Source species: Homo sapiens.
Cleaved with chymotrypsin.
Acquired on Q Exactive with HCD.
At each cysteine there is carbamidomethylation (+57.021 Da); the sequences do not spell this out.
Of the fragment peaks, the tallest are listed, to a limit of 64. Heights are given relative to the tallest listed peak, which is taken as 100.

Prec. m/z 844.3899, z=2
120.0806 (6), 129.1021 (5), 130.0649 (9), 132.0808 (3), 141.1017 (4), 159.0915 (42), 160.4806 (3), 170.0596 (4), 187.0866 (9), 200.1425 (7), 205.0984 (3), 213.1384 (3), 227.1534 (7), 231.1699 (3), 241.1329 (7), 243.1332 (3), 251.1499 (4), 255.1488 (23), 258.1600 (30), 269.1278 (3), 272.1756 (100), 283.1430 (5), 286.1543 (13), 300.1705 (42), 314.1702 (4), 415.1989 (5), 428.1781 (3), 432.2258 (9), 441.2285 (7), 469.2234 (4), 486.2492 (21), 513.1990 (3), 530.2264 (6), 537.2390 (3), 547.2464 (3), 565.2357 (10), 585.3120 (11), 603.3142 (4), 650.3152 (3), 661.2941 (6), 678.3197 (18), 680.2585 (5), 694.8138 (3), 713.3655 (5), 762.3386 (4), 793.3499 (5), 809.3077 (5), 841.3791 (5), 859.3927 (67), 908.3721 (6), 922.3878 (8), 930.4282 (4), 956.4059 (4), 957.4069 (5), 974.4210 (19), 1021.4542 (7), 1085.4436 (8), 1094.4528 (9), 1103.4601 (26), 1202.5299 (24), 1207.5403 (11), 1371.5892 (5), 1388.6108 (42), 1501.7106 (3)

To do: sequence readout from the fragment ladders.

The neutral mass of the precursor (m/z 844.3899, 2+) is 1686.765 Da.

y series (read from the C-terminus; start 19.018, water plus a proton):
y ion 432.2258: +413.2080 = unidentified residues
y ion 547.2464: +115.0206 = D
y ion 661.2941: +114.0477 = N
y ion 762.3386: +101.0445 = T
y ion 859.3927: +97.0541 = P
y ion 974.4210: +115.0283 = D
y ion 1103.4601: +129.0391 = E
y ion 1202.5299: +99.0698 = V
y ion 1388.6108: +186.0809 = W
y ion 1501.7106: +113.0998 = L/I
What is left from the last y ion to MH+: 186.06 = W

b series, N-terminal end first, starting from the mass of a proton (1.007):
b2 300.1705: +299.1632 = a gap that could be L/I + W
b3 486.2492: +186.0787 = W
b4 585.3120: +99.0628 = V

What the steps support is WLWVEDPTND<413.2080>; they leave the rest open. L is written for L/I.

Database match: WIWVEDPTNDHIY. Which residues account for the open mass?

HIY weighs 413.206, for the gap of 413.2080.
Total: 1686.768 Da calculated, 1686.765 Da from the precursor.

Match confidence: 0.99
Marked peaks: 159.0915 [imm W], 251.1499 [internal-HI], 258.1600 [internal-WV-CO], 272.1756 [a2], 286.1543 [internal-WV], 300.1705 [b2], 415.1989 [internal-WVE], 428.1781 [internal-DPTN], 432.2258 [y3], 486.2492 [b3], 530.2264 [internal-WVED], 547.2464 [y4], 565.2357 [internal-PTNDH], 585.3120 [b4], 661.2941 [y5], 678.3197 [internal-PTNDHI], 694.8138 [y11^2+], 762.3386 [y6], 841.3791 [y7-H2O], 859.3927 [y7], 956.4059 [y8-H2O], 957.4069 [y8-H2O M+1], 974.4210 [y8], 1085.4436 [y9-H2O], 1103.4601 [y9], 1202.5299 [y10], 1371.5892 [y11-NH3], 1388.6108 [y11], 1501.7106 [y12]